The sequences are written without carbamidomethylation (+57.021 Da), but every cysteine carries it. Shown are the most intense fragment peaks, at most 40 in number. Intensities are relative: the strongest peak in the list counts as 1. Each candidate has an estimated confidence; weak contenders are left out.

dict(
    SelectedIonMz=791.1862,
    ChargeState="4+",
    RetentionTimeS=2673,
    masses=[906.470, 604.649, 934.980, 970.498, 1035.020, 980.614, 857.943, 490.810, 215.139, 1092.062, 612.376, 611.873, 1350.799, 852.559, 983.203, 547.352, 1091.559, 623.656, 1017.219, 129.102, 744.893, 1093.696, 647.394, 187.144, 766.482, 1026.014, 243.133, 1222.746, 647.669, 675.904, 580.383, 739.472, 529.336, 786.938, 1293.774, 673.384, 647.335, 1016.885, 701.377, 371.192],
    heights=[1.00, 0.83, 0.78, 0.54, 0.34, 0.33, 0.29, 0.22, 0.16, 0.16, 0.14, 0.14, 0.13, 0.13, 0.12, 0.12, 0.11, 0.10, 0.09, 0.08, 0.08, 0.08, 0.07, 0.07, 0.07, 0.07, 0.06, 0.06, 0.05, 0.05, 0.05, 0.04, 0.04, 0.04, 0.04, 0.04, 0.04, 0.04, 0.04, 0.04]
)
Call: ITSVKPLLQIEAGPPESAESTNILKLCPR
Confidence: 0.99
Modified residues: only the fixed ones
Formula: C139H237N37O44S
Bonds covered: 14 of 28
Residues whose order the peaks leave open: S3-K5, P6-L7, P15-E16, A18-L24, K25-R29
Ion assignments:
187.144  a2
215.139  b2
243.133  internal IE
371.192  internal QIE
490.810  b9++
529.336  b5
547.352  b10++
604.649  y16+++
611.873  b11++
612.376  b11++ M+1
623.656  y17+++
647.335  y18+++
647.394  b12++
647.669  y18+++ M+1
673.384  y5
675.904  b13++
701.377  y12++
739.472  b7
744.893  y13++
852.559  b8
857.943  y15++
906.470  y16++
934.980  y17++
970.498  y18++
980.614  b9
983.203  y27+++
1016.885  y28+++
1017.219  y28+++ M+1
1026.014  y19-H2O++
1035.020  y19++
1091.559  y20++
1092.062  y20++ M+1
1093.696  b10
1222.746  b11
1293.774  b12
1350.799  b13

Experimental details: Sample conditions: run type: standard. Fragmentation used: HCD. Source: synthetic peptides.